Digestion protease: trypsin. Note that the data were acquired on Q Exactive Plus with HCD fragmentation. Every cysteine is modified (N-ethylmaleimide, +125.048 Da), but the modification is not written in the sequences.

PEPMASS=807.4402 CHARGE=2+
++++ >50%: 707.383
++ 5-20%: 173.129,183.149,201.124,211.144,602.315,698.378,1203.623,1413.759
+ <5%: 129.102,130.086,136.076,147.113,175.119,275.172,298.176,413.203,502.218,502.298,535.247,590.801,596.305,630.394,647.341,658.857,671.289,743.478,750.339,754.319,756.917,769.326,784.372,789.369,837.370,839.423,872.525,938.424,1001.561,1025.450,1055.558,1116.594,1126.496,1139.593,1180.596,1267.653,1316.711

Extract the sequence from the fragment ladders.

Precursor (2+) at m/z 807.4402: neutral mass 1612.866 Da.

y-ion series, C-terminus onward, starting at 19.018 (water plus a proton):
y1 147.113: +128.095 = K
y ion 275.172: +128.059 = a gap that could be Q, or A + G
y ion 502.298: +227.126 = a gap that could be A + R, or L/I + N, or Q + V
y ion 630.394: +128.096 = K
y ion 743.478: +113.084 = L/I
y ion 872.525: +129.047 = E
y ion 1001.561: +129.036 = E
y ion 1116.594: +115.033 = D
y ion 1203.623: +87.029 = S
y ion 1316.711: +113.088 = L/I
y ion 1413.759: +97.048 = P
Step from the last y ion to MH+: 200.11 = a gap that could be L/I + S, or T + V

b ions, from the N-terminus, starting at a proton (1.007):
b2 201.124: +200.117 = a gap that could be L/I + S, or T + V
b3 298.176: +97.052 = P

These steps get as far as <gap 200.117>PLSDEELK<gap 227.126><gap 128.059>K, leaving the gaps open. Each L may be isoleucine.

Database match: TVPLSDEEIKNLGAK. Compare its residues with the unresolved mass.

TV weighs 200.116, for the gap of 200.117.
NL weighs 227.127, for the gap of 227.126.
GA weighs 128.059, for the gap of 128.059.
Total: 1612.867 Da calculated, 1612.866 Da from the precursor.

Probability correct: 99%
Marked peaks: 129.10 is y1-18; 130.09 is y1-17; 147.11 is y1; 173.13 is a2; 183.15 is int(PL-28); 201.12 is b2; 211.14 is int(PL); 275.17 is y3; 298.18 is b3; 413.20 is int(PLSD); 502.30 is y5; 602.32 is y11^2; 630.39 is y6; 658.86 is y12^2; 671.29 is int(PLSDEE); 698.38 is y13-18^2; 707.38 is y13^2; 743.48 is y7; 756.92 is y14^2; 872.53 is y8; 1001.56 is y9; 1116.59 is y10; 1203.62 is y11; 1316.71 is y12; 1413.76 is y13